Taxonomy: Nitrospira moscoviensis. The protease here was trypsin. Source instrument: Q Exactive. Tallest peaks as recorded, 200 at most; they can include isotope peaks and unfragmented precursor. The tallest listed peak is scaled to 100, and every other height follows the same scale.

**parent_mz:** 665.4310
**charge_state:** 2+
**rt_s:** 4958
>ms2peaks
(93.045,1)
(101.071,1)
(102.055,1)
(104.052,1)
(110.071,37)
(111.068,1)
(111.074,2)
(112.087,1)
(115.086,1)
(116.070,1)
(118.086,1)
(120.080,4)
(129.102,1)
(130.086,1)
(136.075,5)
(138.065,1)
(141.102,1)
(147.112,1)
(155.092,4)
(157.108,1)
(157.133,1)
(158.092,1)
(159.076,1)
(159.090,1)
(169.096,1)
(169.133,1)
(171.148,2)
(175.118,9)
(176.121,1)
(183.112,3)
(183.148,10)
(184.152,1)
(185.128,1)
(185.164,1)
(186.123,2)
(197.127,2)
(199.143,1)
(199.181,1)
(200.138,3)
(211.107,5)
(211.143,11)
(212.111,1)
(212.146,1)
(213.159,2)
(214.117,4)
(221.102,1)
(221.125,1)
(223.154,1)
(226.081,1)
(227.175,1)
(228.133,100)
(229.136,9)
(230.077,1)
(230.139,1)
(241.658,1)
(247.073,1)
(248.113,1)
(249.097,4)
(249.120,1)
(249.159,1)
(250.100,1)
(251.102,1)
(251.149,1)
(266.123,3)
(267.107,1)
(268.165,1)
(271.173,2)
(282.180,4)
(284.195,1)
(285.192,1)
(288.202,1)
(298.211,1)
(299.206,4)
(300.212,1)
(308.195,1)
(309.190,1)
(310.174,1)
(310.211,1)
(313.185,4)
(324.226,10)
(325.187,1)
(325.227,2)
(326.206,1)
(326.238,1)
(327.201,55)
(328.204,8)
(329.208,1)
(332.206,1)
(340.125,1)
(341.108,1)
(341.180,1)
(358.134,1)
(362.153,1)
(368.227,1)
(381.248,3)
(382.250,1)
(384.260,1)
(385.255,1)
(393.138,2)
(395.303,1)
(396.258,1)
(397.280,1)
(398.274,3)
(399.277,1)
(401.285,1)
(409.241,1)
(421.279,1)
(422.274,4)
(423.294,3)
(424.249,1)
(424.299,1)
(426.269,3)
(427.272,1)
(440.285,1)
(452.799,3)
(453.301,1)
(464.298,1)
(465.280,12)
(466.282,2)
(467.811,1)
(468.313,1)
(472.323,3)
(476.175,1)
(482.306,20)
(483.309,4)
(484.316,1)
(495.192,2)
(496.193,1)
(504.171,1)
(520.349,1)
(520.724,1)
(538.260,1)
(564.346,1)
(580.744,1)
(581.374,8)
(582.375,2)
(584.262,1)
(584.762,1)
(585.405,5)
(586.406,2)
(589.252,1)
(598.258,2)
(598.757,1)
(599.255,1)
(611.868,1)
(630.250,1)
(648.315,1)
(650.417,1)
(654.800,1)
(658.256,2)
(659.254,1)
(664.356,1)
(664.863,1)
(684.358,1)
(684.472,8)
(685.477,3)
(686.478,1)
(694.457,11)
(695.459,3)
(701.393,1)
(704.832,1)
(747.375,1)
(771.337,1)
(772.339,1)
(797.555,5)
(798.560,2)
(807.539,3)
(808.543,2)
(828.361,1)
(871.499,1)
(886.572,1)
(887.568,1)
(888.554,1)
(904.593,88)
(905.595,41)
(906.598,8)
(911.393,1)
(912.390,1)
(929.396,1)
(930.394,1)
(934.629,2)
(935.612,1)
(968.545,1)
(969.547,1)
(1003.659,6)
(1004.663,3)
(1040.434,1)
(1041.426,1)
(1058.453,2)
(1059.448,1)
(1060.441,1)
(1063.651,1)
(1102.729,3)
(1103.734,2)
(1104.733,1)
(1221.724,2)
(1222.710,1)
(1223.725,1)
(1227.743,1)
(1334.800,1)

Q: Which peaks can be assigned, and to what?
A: {"112.087": "immonium R-17", "157.108": "y1-18", "158.092": "y1-17", "169.133": "int(VP-28)", "171.148": "int(VV-28)", "175.118": "y1", "176.121": "y1 isotope", "183.148": "int(PI-28)", "184.152": "int(PI-28) isotope", "185.164": "int(IV-28)", "186.123": "int(NV-28)", "197.127": "int(VP)", "199.143": "int(VV)", "199.181": "int(II-28)", "200.138": "a2", "211.107": "b2-17", "211.143": "int(PI)", "212.111": "b2-17 isotope", "212.146": "int(PI) isotope", "213.159": "int(IV)", "214.117": "int(NV)", "227.175": "int(II)", "228.133": "b2", "229.136": "b2 isotope", "230.139": "b2 2nd isotope", "271.173": "y2-17", "288.202": "y2", "299.206": "a3", "300.212": "a3 isotope", "308.195": "int(PPL)", "309.190": "b3-18", "310.174": "b3-17", "310.211": "int(VPI)", "313.185": "int(NVV)", "324.226": "int(PII)", "325.227": "int(PII) isotope", "327.201": "b3", "328.204": "b3 isotope", "329.208": "b3 2nd isotope", "368.227": "y3-17", "385.255": "y3", "398.274": "a4", "399.277": "a4 isotope", "409.241": "b4-17", "423.294": "int(VPII)", "424.299": "int(VPII) isotope", "426.269": "b4", "427.272": "b4 isotope", "452.799": "y8^2+", "453.301": "y8^2+ isotope", "464.298": "y4-18", "465.280": "y4-17", "466.282": "y4-17 isotope", "482.306": "y4", "483.309": "y4 isotope", "484.316": "y4 2nd isotope", "520.349": "int(PIIVP)", "564.346": "y5-17", "581.374": "y5", "582.375": "y5 isotope", "694.457": "y6", "695.459": "y6 isotope", "807.539": "y7", "808.543": "y7 isotope", "887.568": "y8-17", "904.593": "y8", "905.595": "y8 isotope", "906.598": "y8 2nd isotope", "1003.659": "y9", "1004.663": "y9 isotope", "1102.729": "y10", "1103.734": "y10 isotope", "1104.733": "y10 2nd isotope"}

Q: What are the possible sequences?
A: LNVVPIIVPPLR
Confidence: high, 99%
Runners-up: n/a
Apparently also in the isolation window: HQNDYLGTEHLVLAILR (3+, m/z 664.69): b2 266.123, y3 401.285, y4 472.323, b4 495.192, y5 585.405, b5 658.256, y6 684.472, b6 771.337, y7 797.555, b7 828.361, b9 1058.453, y9 1063.651, y11 1221.724, y12 1334.800